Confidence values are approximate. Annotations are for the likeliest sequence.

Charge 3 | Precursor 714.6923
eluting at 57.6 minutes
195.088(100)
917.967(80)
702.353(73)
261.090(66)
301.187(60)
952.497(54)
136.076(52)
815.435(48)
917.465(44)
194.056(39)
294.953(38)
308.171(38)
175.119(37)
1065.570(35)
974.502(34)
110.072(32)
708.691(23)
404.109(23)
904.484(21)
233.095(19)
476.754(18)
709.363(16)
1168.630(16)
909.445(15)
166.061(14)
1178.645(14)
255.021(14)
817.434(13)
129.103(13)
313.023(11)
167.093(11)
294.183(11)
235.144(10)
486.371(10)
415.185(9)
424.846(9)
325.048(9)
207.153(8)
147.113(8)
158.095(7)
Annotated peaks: 175.12 (y1 +R), 702.35 (y6), 815.44 (y7 +L), 952.50 (y8 +H), 476.75 (y8^2), 1065.57 (y9 +L), 1178.65 (y10 +L), 817.43 (y13^2 +YQ(deam)Y), 917.97 (y15^2 +SN), 974.50 (y16^2 +L), 195.09 (b2 +GH), 308.17 (b3 +L), 158.10 (y1-17), 909.45 (y15-17^2), 167.09 (a2), 708.69 (precursor-18^3), 110.07 (H immonium), 136.08 (Y immonium)
Rank 1: GHLSNYQ(deam)YLLHLNNLADR
P(correct): 0.75
Runners-up: GHLSN(deam)YQYLLHLNNLADR [0.25]
The doubt is over which residue is modified.
Protein's organism: Homo sapiens
Observed mass: 2141.055 Da

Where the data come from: organism=Homo sapiens. Proteolytic enzyme: trypsin. Fragmentation | HCD.